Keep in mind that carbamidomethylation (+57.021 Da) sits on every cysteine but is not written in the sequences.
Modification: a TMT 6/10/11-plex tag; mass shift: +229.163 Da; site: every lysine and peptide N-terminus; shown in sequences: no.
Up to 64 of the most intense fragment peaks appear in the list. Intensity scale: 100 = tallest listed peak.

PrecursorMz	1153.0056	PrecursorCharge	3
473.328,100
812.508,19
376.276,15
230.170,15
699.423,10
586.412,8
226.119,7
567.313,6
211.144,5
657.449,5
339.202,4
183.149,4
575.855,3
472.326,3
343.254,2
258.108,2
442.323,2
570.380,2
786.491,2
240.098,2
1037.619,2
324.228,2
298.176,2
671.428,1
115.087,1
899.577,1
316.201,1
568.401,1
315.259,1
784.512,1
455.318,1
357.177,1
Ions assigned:
473.328 y2
812.508 b5
376.276 y1
230.170 whole tag
699.423 b4
586.412 y3
226.119 internal-PQ
567.313 internal-PQLLD
211.144 internal-IP
657.449 y4
339.202 internal-IPQ
183.149 internal-IP-CO
343.254 b1
258.108 internal-QE
442.323 b2
570.380 b3
786.491 y5
240.098 internal-QE-H2O
1037.619 b7
324.228 internal-PLI
298.176 internal-SPL
671.428 a4
899.577 y6
568.401 y3-H2O
315.259 a1
784.512 a5
455.318 y2-H2O
357.177 internal-VQE
Best hit: IVQEIPQLLDAAASPLIAEQEVLEALPK
Confidence: probable
Modified residues: only the fixed ones
Elemental formula: C152[13C]8H268N34[15N]2O47
Theoretical neutral mass: 3455.9897 Da
Mass error: +1.5 ppm
Intensity explained: 96%
Cleavages seen: 12 of 27
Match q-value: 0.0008
Observed mass: 3455.995 Da
Order not shown by the fragments: P6-Q7, L8-V22

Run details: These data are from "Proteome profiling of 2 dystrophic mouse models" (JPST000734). The sample was taken from Mus musculus. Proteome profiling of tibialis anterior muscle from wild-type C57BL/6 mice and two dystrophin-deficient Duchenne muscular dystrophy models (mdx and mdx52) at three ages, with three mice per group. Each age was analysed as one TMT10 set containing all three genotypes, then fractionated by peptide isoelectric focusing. The sample: strain: C57BL/6 background; material: tibialis anterior muscle; health: mixed: healthy and Duchenne muscular dystrophy models; multiplexed genotypes: wild type, mdx, mdx52 (3 mice each); fraction: IEF fraction 13. Cleavage enzyme: trypsin. Instrument and fragmentation method: Q Exactive, HCD.